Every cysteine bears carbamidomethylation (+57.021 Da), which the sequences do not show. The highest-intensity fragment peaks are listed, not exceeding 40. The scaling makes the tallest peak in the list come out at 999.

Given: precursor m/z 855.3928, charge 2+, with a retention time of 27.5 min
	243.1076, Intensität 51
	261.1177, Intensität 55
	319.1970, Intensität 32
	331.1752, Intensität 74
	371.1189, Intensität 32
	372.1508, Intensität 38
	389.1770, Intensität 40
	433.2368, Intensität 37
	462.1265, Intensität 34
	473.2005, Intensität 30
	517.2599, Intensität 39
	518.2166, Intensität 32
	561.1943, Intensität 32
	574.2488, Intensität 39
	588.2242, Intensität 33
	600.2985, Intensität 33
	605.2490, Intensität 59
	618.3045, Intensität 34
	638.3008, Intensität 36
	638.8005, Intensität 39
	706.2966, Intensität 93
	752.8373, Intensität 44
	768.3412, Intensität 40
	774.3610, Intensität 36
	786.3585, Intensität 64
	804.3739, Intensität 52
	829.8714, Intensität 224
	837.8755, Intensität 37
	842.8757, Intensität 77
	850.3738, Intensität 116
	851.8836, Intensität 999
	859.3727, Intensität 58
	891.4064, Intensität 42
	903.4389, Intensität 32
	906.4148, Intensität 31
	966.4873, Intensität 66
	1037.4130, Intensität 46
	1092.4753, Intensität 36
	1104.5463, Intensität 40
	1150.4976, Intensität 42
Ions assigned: 261.1177 = y2 +QN, 389.1770 = y3 +Q, 518.2166 = y4 +E, 605.2490 = y5 +S, 706.2966 = y6 +T, 906.4148 = y8 +SL, 1092.4753 = y10 +GE, 517.2599 = b6, 618.3045 = b7 +T, 804.3739 = b9 +GE, 891.4064 = b10 +S, 243.1076 = y2-H2O, 372.1508 = y3-NH3, 588.2242 = y5-NH3, 600.2985 = b7-H2O, 786.3585 = b9-H2O, 473.2005 = SEQQ internal
Likeliest peptide: VTSASATGESLTSEQQN (confidence 0.99)
Modifications: none
Monoisotopic mass: 1708.7752 Da
Precursor mass error: -2.4 ppm
Backbone bonds with an ion: 9 of 16

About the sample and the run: Source species: Arabidopsis thaliana. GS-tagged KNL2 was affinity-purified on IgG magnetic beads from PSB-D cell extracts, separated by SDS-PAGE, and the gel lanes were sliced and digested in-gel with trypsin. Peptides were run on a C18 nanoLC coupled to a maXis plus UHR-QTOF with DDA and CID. Peptides were produced with trypsin as the protease. The data come from maXis.